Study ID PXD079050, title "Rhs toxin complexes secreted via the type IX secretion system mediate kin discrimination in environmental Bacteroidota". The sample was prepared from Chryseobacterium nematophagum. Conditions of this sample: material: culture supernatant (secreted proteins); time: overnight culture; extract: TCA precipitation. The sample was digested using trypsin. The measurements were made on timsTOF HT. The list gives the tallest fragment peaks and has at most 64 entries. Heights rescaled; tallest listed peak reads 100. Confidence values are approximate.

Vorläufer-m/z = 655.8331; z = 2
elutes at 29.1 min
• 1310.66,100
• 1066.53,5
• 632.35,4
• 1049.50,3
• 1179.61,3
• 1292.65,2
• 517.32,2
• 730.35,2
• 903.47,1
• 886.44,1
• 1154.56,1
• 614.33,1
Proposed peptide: MIYGVDDVSRR, very strong, 99%
PTMs: none | Elemental formula: C55H91N17O18S | Mass error: +5.2 ppm | Bond coverage: 5 of 10 | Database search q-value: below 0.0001
Annotated peaks: y4 (517.32), y5 (632.35), y6-NH3 (730.35), y8-NH3 (886.44), y8 (903.47), y9-NH3 (1049.50), y9 (1066.53), y10 (1179.61), prec (1310.66)